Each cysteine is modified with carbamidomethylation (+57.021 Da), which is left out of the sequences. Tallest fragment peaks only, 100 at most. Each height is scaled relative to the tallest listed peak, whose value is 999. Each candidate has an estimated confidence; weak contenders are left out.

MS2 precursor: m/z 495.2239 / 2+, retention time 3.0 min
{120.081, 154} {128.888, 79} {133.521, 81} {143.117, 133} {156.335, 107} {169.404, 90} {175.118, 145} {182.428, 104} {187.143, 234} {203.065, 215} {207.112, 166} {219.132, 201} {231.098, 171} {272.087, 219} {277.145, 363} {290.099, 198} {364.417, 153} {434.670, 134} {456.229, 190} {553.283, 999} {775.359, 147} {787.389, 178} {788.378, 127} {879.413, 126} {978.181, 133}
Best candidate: SDSFPGSHR
Match confidence: strong, 95%
Mods: none | Molecular formula: C41H60N14O15 | Precursor mass error: -3.0 ppm | Order not fixed by the main ion series: S1-D2, G6-H8
Labelled peaks:
175.118	y1
456.229	y4
553.283	y5
277.145	y5 2+
787.389	y7
203.065	b2
290.099	b3
272.087	b3-H2O
120.081	F immonium

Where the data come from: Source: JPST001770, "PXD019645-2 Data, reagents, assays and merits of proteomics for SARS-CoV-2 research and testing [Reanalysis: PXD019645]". Digested with trypsin. The peptides were measured on Orbitrap Fusion Lumos.